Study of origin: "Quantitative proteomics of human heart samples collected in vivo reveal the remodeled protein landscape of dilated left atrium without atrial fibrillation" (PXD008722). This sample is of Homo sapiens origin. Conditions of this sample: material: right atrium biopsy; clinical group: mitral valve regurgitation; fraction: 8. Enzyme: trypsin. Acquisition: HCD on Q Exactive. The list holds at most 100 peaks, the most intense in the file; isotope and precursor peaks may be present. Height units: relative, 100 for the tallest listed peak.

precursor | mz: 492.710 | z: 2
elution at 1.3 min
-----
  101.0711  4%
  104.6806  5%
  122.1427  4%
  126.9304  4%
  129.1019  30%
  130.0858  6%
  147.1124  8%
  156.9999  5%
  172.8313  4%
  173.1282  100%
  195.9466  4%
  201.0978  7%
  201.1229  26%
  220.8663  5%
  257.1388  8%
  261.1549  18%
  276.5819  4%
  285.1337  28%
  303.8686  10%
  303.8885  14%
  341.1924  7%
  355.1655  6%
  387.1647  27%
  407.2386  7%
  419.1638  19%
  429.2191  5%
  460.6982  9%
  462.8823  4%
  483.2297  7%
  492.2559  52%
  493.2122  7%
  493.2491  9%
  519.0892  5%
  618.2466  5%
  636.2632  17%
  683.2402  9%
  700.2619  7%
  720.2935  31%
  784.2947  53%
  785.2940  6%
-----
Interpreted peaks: {"129.1019": "y1-H2O", "130.0858": "y1-NH3", "147.1124": "y1", "173.1282": "a2", "201.1229": "b2", "261.1549": "y2", "683.2402": "y5", "720.2935": "y6-CH4SO", "784.2947": "y6", "785.2940": "y6 isotope"}
Peptide candidates:
#1 TVTC[+57.0215]M[+15.9949]DNK | 99%
Bond coverage: 4 of 7; Protein match: Sushi repeat-containing protein SRPX (SRPX, P78539); Location: 158-165; Species: Homo sapiens; Residues whose order the peaks leave open: T1-V2, C4-D6